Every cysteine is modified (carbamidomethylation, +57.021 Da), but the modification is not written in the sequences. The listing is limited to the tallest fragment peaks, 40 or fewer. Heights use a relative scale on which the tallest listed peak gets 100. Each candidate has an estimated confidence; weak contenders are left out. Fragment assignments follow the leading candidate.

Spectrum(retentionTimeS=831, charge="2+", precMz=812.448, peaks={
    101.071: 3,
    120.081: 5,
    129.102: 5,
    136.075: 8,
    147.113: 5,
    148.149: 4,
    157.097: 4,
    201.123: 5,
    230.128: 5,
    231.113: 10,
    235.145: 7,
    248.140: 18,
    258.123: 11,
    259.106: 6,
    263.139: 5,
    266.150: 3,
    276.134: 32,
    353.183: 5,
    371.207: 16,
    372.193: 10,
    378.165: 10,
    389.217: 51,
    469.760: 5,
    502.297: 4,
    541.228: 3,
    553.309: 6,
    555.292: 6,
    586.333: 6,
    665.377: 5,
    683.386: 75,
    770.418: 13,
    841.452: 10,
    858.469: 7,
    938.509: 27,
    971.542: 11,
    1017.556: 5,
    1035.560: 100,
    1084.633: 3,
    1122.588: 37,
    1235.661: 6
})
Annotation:
a1	101.071
F immonium	120.081
y1-H2O	129.102
y1	147.113
internal VG	157.097
internal IS	201.123
a2	248.140
b2-H2O	258.123
b2-NH3	259.106
internal PPA	266.150
b2	276.134
internal SPPA	353.183
b3-H2O	371.207
b3-NH3	372.193
b3	389.217
y9++	469.760
b4	502.297
y5	586.333
y6	683.386
y7	770.418
y8	841.452
y9	938.509
y10-H2O	1017.556
y10	1035.560
y11	1122.588
Rank 1: QFLISPPASPPVGWK (99%)
PTMs: none
Molecular formula: C79H118N18O19
Calculated mass: 1622.8821 Da
Matched intensity: 83%
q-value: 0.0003
Neutral mass: 1622.881 Da
Order taken from the database: Q1-F2, P11-W14

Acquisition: Conditions of this sample: material: cells. Proteins were proteolysed with trypsin. The instrument in this experiment was Orbitrap Fusion Lumos.